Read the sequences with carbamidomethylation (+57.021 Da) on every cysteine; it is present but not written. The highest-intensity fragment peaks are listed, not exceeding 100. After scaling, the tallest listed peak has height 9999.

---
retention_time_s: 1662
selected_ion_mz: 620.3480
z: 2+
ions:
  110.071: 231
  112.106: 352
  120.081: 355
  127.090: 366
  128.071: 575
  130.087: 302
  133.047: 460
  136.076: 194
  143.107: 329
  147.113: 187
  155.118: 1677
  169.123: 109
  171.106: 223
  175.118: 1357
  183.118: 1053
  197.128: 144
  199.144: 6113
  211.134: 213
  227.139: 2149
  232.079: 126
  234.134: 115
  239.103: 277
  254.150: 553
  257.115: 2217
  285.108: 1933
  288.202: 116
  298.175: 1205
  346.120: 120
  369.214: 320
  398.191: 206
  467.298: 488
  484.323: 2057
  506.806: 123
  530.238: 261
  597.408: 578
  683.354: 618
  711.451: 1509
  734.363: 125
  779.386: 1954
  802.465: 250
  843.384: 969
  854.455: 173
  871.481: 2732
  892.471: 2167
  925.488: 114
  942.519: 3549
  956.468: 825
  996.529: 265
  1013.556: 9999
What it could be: {"(+26.02)-TVAACNLPIVR": "80%"}
What each peak is: [(1013.556, "y9"), (199.144, "a2"), (942.519, "y8"), (871.481, "y7"), (227.139, "b2"), (484.323, "y4"), (711.451, "y6"), (175.118, "y1"), (298.175, "b3"), (597.408, "y5"), (128.071, "b1"), (467.298, "y4-NH3"), (369.214, "b4"), (996.529, "y9-NH3"), (854.455, "y7-NH3"), (346.120, "int. ACN"), (925.488, "y8-NH3")]

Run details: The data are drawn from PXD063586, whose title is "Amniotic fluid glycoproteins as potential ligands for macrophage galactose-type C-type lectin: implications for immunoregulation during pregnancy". Taxon: Homo sapiens. The sample: material: amniotic fluid. Cleaved with trypsin. Measurements were performed with Orbitrap Exploris 480 as the instrument.